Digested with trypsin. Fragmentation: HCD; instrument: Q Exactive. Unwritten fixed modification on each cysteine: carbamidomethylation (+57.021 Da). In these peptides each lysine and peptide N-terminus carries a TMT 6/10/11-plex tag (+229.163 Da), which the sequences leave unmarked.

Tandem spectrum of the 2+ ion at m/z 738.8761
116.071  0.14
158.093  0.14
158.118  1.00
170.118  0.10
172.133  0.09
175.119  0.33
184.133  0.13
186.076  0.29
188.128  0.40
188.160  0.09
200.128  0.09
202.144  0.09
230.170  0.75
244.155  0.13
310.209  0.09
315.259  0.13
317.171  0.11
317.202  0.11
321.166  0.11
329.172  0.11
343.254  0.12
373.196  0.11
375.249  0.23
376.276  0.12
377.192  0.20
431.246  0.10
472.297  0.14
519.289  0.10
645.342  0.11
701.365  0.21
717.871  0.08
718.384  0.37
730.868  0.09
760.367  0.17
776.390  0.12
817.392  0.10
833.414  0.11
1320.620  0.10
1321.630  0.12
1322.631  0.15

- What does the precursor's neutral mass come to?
  The calculation (m/z − 1.00728) × 2 returns 1475.738 Da.

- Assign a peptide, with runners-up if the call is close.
  IENDQEATATR
Estimated confidence: very strong, 99%

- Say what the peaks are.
  cleaved tag: 230.170
y1: 175.119
b4: 701.365
y1-NH3: 158.093
b2: 472.297
a1: 315.259
y7: 776.390
b1: 343.254
y5: 519.289

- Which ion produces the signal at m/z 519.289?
  It is y5 at m/z 519.289: the last 5 residues (ATATR), charge 1+.